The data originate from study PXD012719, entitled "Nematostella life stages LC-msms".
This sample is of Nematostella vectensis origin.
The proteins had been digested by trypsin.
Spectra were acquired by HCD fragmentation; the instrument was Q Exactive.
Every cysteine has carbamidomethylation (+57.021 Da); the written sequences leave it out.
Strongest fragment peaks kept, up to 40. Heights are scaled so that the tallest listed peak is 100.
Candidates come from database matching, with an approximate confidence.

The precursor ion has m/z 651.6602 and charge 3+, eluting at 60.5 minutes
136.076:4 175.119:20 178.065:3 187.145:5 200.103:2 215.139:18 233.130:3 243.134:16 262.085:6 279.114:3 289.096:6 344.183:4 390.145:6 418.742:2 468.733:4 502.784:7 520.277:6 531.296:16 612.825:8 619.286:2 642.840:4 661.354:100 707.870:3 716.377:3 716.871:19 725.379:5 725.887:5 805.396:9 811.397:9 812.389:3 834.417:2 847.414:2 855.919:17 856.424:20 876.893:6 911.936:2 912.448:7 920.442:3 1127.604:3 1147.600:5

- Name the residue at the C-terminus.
  R = arginine.

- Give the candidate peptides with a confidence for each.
  #1 LETCQPYGPAPVPRPDR	99%

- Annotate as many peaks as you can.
  y1	175.119
y7++	418.742
y9++	502.784
y10++	531.296
y11++	612.825
y12++	661.354
y13++	725.379
y14++	805.396
y15++	855.919
y16++	920.442
b2	243.134
b3	344.183
y13-H2O++	716.377
y13-NH3++	716.871
y15-NH3++	847.414
y16-NH3++	911.936
a2	215.139
int TC	262.085
int CQ	289.096
int TCQ	390.145
Y immonium	136.076
y13++ isotope	725.887
y15++ isotope	856.424

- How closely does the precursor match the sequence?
  Calculated m/z: 651.6598; error: +0.7 ppm.

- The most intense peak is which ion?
  At m/z 661.354: y12++, corresponding to the last 12 residues (PYGPAPVPRPDR), charge 2+.

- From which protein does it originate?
  Uncharacterized protein (NEMVEDRAFT_v1g246962, A7SRM2), residues 163 to 179.

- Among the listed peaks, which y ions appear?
  y1, y7, y9, y10, y11, y12, y13, y14, y15 and y16.